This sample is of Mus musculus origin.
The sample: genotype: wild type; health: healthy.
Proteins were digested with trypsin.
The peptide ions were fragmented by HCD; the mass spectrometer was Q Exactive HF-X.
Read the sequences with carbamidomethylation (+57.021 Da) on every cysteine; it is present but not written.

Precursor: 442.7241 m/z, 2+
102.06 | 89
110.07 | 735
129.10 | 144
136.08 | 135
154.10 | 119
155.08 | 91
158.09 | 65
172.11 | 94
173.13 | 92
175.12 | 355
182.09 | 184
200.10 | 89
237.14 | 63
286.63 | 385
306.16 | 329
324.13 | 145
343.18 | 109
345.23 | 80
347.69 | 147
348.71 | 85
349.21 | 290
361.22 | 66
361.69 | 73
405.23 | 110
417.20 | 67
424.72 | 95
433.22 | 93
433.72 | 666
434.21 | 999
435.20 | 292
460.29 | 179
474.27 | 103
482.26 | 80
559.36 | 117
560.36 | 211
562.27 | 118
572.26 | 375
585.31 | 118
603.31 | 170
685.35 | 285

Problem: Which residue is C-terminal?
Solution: R, arginine.

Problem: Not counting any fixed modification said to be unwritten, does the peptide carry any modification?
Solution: No reportable modification.

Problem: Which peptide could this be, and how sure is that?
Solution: QALHEMR, 0.99

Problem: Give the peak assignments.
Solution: 102.06 immonium E; 110.07 immonium H; 158.09 y1-NH3; 172.11 a2; 175.12 y1; 182.09 b2-H2O; 200.10 b2; 286.63 y4(2+); 306.16 y2; 343.18 y5(2+); 433.22 b4-NH3; 433.72 precursor-H2O(2+); 434.21 precursor-NH3(2+); 435.20 y3; 572.26 y4; 685.35 y5

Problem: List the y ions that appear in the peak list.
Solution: y1, y2, y3, y4 and y5.

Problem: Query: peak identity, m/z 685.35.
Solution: The peak at m/z 685.35 is the ion y5, which here means the last 5 residues (LHEMR), charge 1+.